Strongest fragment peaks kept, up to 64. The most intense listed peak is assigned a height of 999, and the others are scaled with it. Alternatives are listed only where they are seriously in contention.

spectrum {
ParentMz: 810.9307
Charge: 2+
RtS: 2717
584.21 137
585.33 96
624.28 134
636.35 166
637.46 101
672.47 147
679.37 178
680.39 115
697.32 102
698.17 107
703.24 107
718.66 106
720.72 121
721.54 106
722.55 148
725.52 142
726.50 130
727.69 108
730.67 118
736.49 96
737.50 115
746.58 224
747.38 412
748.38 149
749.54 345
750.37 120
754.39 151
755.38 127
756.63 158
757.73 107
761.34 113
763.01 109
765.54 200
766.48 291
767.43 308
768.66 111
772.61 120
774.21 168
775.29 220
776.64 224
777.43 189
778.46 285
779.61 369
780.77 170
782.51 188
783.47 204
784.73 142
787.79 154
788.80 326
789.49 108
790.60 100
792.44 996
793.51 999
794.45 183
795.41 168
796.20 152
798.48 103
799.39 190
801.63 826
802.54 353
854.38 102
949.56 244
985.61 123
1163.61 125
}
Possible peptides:
#1 SQLEDVSILQM[+15.9949]TLK, 90%
Calculated monoisotopic mass: 1619.8440 Da | Share of listed intensity explained: 19% | Observed mass: 1619.847 Da | Order taken from the database: Q2-E4, D5-V6, S7-I8, Q10-K14
Peak identities: {"636.35": "y5+", "749.54": "y6+ +L", "949.56": "y8+ +SI", "1163.61": "y10+ +DV", "767.43": "y13++ +QLE", "672.47": "b6+", "985.61": "b9+ +SIL", "854.38": "b8-H2O+", "801.63": "prec-H2O++", "750.37": "y6+ M+1"}

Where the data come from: Recorded for this sample: run type: standard; material: synthetic tryptic peptide pool. Precursors were fragmented using CID; instrument: Orbitrap Fusion ETD. Fragment tolerance: 0.5 m/z. The peptides are synthetic standards.